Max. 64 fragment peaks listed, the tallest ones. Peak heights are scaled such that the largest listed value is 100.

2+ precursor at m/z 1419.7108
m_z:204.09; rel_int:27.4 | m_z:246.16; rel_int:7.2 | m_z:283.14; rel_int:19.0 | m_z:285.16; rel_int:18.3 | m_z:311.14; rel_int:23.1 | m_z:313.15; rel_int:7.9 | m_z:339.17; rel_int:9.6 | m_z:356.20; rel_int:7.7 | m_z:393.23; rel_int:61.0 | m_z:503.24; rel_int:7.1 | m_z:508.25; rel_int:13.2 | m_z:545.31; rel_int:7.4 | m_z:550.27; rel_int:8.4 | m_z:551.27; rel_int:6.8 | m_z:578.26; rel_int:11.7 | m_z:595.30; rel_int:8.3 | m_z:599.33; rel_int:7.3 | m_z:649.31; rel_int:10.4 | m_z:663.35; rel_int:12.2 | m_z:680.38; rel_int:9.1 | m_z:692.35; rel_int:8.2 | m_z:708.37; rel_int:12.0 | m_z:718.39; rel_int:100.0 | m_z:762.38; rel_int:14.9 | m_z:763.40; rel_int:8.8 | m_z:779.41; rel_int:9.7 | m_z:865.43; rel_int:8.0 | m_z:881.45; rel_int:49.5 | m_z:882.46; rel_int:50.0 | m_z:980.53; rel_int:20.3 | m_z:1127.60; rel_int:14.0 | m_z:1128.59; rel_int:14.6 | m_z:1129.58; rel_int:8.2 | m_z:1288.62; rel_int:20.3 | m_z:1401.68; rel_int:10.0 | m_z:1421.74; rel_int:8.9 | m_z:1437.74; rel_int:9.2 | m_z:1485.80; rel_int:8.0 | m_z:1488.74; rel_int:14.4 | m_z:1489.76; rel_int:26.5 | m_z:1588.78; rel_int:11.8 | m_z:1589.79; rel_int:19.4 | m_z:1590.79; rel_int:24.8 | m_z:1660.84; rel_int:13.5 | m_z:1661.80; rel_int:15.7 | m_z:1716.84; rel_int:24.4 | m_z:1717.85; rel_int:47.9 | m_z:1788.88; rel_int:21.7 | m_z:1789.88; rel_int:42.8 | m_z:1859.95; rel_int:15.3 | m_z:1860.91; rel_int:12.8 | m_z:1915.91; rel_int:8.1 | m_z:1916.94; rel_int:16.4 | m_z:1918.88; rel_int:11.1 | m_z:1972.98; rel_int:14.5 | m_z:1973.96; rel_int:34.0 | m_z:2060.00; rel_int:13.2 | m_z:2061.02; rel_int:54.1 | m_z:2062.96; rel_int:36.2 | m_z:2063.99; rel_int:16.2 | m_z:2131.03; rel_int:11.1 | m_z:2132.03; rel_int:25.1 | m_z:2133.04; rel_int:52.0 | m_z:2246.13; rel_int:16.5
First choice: YFLGNLASGGAAGATSLC(cam)FVYPLDFAR - very high, 99%
Modifications: carbamidomethylation on C18; Formula: C131H192N32O37S; Calculated monoisotopic mass: 2837.3847 Da; Bonds covered: 14 of 26; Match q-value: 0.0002; Stretches of unproven order: Y1-F2, L3-N5, G9-A12, G13-A14, T15-C18, P22-L23, A26-R27
Matched peaks: y2 at 246.16; y3 at 393.23; y4 at 508.25; y6 at 718.39; y7 at 881.45; y8 at 980.53; y9 at 1127.60; y13 at 1588.78; y15 at 1716.84; y19 at 1972.98; y20 at 2060.00; y21 at 2131.03; b2 at 311.14; b5 at 595.30; b6 at 708.37; b7 at 779.41; b5-NH3 at 578.26; b7-NH3 at 762.38; a2 at 283.14; a6 at 680.38; LGN internal at 285.16; GNLA internal at 356.20; y7 iso1 at 882.46; y9 iso1 at 1128.59; y13 iso1 at 1589.79; y13 iso2 at 1590.79; y15 iso1 at 1717.85; y21 iso1 at 2132.03; y21 iso2 at 2133.04

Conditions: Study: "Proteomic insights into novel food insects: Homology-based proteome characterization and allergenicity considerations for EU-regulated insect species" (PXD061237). Six edible insect species were profiled by nanoflow LC-MS/MS to build homology-based protein databases and detect allergens. The design compares species rather than treatments. The sample: material: dried whole insect powder. Protease for the digest: trypsin. Measurements were performed with Q Exactive HF as the instrument.